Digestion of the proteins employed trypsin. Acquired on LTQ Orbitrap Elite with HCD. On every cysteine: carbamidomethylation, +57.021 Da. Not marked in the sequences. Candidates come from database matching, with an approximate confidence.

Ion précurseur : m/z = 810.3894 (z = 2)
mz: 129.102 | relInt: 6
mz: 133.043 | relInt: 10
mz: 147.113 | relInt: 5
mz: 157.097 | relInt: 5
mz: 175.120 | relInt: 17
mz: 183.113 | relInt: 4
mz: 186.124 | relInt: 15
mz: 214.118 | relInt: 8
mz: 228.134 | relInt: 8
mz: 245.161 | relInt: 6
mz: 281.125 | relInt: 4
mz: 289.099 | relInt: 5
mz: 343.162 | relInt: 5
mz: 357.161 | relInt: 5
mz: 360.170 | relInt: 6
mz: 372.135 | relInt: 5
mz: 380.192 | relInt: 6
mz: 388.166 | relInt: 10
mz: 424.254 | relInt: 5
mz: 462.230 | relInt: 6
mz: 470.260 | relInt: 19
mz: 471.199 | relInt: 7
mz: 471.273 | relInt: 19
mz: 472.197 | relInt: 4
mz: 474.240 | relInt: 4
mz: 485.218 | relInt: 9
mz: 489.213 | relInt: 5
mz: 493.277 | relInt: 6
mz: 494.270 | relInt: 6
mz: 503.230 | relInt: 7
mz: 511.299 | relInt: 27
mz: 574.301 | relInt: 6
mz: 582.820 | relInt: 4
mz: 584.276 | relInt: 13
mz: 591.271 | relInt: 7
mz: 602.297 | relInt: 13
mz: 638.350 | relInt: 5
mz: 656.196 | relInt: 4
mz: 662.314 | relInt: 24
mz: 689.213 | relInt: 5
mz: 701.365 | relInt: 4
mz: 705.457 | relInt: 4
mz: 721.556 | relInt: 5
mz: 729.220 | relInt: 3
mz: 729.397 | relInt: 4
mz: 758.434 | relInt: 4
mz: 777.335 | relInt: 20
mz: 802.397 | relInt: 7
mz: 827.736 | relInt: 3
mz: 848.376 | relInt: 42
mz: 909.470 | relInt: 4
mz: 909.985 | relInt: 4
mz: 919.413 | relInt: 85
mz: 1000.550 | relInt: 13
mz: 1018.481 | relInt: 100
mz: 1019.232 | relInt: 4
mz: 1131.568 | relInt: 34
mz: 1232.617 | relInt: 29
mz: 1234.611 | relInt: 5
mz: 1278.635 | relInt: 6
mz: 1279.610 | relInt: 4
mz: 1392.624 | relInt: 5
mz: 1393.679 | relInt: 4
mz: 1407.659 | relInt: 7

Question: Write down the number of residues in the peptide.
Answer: Number of residues: 16.

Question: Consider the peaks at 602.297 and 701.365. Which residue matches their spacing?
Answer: A residue mass of 99.068, that of valine (V), matches the observed gap of 99.068.

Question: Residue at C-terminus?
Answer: R, arginine.

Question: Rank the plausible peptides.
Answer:
#1 VGACTIVAADAETADR (0.99)

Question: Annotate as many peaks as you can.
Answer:
mz,ion
1018.481,y10
919.413,y9
848.376,y8
1131.568,y11
1232.617,y12
662.314,y6
777.335,y7
175.120,y1
602.297,b6
133.043,imm C(cam)
388.166,b4
228.134,b3
471.199,b5-H2O
591.271,y5
574.301,a6
462.230,y4
129.102,a2
360.170,a4
157.097,b2
1392.624,y13
489.213,b5
289.099,int GAC
474.240,int CTIV
701.365,b7

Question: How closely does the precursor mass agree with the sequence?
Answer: Error +1.3 ppm vs. calculated m/z 810.3883.

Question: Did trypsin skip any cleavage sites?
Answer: It has none.